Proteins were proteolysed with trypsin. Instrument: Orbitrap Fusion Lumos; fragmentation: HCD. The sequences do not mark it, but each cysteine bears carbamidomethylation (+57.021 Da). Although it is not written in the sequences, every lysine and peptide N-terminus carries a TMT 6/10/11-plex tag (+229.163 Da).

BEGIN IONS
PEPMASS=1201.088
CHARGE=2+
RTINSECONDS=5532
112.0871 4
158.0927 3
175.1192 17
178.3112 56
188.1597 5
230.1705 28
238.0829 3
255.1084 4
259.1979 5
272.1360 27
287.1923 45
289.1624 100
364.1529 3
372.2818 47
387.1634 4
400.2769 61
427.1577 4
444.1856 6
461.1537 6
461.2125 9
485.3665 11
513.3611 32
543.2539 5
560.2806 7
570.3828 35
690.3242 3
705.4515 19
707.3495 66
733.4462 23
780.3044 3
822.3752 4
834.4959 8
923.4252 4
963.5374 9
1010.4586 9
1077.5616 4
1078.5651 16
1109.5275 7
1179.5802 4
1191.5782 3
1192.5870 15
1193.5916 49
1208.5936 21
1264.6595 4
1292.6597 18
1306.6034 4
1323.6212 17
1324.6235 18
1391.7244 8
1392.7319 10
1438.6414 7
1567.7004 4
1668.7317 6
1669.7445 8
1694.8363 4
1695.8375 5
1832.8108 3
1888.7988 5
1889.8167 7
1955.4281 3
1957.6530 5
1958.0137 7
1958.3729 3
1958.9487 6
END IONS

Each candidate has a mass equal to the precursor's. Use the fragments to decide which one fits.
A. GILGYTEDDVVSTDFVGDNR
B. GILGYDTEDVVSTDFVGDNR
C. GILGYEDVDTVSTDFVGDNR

Choice A, GILGYTEDDVVSTDFVGDNR.

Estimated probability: 99%
Assigned peaks: y(1) (175.1192), y(2) (289.1624), y(4) (461.2125), y(5) (560.2806), y(6) (707.3495), y(7) (822.3752), y(8) (923.4252), y(9) (1010.4586), y(10) (1109.5275), y(11) (1208.5936), y(12) (1323.6212), y(13) (1438.6414), y(14) (1567.7004), y(15) (1668.7317), b(1) (287.1923), b(2) (400.2769), b(3) (513.3611), b(4) (570.3828), b(5) (733.4462), b(6) (834.4959), b(7) (963.5374), b(8) (1078.5651), b(9) (1193.5916), b(10) (1292.6597), b(11) (1391.7244), b(14) (1694.8363), y(1)-NH3 (158.0927), y(2)-NH3 (272.1360), y(3)-NH3 (387.1634), y(4)-NH3 (444.1856), y(5)-NH3 (543.2539), y(6)-NH3 (690.3242), y(12)-NH3 (1306.6034), a(1) (259.1979), a(2) (372.2818), a(3) (485.3665), a(5) (705.4515), a(10) (1264.6595), precursor-NH3²⁺ (1192.5870), int. TDF (364.1529), int. TEDD (461.1537), imm R-NH3 (112.0871), tag ion (230.1705), y(12)+i (1324.6235), b(11)+i (1392.7319), y(15)+i (1669.7445), b(14)+i (1695.8375)